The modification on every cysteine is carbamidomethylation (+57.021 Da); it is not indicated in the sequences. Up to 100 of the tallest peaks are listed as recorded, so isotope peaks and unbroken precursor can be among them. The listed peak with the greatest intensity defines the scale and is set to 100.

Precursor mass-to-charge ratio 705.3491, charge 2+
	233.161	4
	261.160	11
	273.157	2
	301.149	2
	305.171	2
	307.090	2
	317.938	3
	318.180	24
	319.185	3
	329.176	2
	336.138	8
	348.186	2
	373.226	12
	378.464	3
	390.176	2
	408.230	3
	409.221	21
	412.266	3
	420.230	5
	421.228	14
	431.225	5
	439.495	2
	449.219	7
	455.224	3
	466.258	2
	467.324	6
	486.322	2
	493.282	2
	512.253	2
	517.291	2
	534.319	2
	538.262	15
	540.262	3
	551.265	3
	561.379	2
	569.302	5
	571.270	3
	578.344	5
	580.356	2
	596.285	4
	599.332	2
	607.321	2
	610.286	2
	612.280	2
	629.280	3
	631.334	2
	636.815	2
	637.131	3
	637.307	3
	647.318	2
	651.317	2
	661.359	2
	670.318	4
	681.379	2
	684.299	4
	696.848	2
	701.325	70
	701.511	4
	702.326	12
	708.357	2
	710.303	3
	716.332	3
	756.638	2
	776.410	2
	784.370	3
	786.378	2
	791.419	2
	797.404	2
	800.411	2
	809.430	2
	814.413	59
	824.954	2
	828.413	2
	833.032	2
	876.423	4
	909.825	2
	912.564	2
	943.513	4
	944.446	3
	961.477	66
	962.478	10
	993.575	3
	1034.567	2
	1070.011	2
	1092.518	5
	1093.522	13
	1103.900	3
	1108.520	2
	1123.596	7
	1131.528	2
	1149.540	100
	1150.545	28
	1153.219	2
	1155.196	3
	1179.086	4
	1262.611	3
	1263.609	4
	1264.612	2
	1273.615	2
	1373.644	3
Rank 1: FLGMFLYEYAR, probability 99%
Modifications: none
Chemical formula: C69H96N14O16S
Monoisotopic mass: 1408.6849 Da
Mass error: -0.9 ppm
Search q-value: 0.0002
Source protein: Albumin (ALB, P02768)
Position in protein: 350-360
Species: Homo sapiens
Neutral mass: 1408.684 Da
Residues whose order the peaks leave open: Y9-R11
Fragment assignments: 1149.54 -> y9 | 701.33 -> y5 | 961.48 -> y7 | 814.41 -> y6 | 1150.55 -> y9 M+1 | 318.18 -> b3 | 409.22 -> y3 | 538.26 -> y4 | 421.23 -> a4 | 702.33 -> y5 M+1 | 261.16 -> b2 | 962.48 -> y7 M+1 | 336.14 -> internal GMF | 449.22 -> b4 | 1092.52 -> y8 | 596.29 -> b5 | 684.30 -> y5-NH3 | 233.16 -> a2 | 1263.61 -> y10 M+1 | 1262.61 -> y10 | 944.45 -> y7-NH3 | 319.19 -> b3 M+1 | 1264.61 -> y10 M+2 | 1131.53 -> y9-H2O

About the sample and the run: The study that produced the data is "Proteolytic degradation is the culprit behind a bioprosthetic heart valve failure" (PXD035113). The biological material was derived from Homo sapiens. Digestion enzyme: trypsin. The spectra were recorded on maXis.